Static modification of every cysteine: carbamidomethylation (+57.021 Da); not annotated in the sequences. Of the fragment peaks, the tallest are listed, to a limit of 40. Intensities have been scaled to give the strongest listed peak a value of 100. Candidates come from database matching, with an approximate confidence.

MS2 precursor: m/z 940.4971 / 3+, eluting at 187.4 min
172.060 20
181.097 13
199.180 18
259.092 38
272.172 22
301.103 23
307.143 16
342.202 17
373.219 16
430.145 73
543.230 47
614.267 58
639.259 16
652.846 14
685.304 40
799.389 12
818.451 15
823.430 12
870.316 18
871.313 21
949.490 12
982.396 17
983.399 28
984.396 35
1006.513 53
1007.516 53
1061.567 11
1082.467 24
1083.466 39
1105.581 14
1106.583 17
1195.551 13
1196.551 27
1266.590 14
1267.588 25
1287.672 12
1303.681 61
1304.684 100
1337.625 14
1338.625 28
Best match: LLDFGSLSNLQVTQPTVGMNFK(+56.03)TPR (prob. 40%)
Labelled peaks:
199.180 a2
272.172 y2
342.202 b3
373.219 y3
818.451 y6
949.490 y7
1006.513 y8
1007.516 y8 M+1
1105.581 y9
1106.583 y9 M+1
1303.681 y11

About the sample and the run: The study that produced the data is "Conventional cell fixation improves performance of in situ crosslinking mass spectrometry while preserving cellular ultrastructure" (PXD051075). The study's record names Escherichia coli and Homo sapiens. Sample details: strain: A549; material: cells; treatment: 4% formaldehyde fixation; dose: 1 mM labeling reagent; time: 30 min labeling; medium: Ham's F-12K with 10% FBS. Digestion enzyme: trypsin. The mass spectrometer used was Orbitrap Eclipse, with HCD as the fragmentation method.